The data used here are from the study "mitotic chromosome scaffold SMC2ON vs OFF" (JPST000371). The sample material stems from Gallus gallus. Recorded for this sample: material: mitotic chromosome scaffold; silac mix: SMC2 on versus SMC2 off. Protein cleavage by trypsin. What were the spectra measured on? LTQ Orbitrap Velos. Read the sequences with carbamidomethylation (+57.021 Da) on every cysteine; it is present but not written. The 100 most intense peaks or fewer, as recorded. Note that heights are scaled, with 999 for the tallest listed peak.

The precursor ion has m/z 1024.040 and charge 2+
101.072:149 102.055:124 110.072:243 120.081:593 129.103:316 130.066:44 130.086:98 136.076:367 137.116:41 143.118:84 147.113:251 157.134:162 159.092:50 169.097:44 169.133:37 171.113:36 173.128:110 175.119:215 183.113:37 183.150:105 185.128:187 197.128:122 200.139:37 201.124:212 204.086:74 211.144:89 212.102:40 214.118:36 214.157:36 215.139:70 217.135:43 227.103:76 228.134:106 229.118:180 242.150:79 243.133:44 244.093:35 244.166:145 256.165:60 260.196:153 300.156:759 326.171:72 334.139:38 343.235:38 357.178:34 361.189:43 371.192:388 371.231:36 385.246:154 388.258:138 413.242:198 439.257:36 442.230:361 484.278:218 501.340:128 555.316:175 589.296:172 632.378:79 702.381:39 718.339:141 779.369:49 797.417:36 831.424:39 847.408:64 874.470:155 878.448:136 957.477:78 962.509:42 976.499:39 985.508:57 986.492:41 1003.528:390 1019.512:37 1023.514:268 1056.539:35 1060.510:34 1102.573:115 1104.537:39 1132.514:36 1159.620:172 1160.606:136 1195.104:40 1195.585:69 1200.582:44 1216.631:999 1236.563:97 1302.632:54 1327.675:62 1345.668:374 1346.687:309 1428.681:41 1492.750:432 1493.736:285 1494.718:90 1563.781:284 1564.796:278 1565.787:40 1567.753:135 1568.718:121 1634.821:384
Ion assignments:
- y1+, 147.113
- y2+, 260.196
- y3+, 388.258
- y4+, 501.340
- y5+, 632.378
- y7+, 874.470
- y8+, 1003.528
- y10+, 1159.620
- y11+, 1216.631
- y12+, 1345.668
- y13+, 1492.750
- y14+, 1563.781
- y15+, 1634.821
- b2+, 185.128
- b3+, 300.156
- b4+, 413.242
- b5+, 484.278
- b6+, 555.316
- b7+, 702.381
- b8+, 831.424
- y1-H2O+, 129.103
- y1-NH3+, 130.086
- y3-NH3+, 371.231
- y8-H2O+, 985.508
- y8-NH3+, 986.492
- y12-H2O+, 1327.675
- a2+, 157.134
- a4+, 385.246
- internal ID-CO, 201.124
- internal GGV, 214.118
- internal LQ-CO, 214.157
- internal ID, 229.118
- internal LQ, 242.150
- internal EGG, 244.093
- internal IAA, 256.165
- internal FEG, 334.139
- internal VEQ, 357.178
- internal DIAA, 371.192
- Imm-Q, 101.072
- Imm-E, 102.055
- Imm-F, 120.081
- y14+ iso1, 1564.796
- y14+ iso2, 1565.787
Hits:
* AIDIAAFEGGVEQNMLQIK (confidence 90%)
Chemical formula: C90H147N23O29S
Cleavages seen: 15 of 18
Protein: Centromere protein T (CENPT, F1NPG5)
Location: 199-217
Precursor neutral mass: 2046.065 Da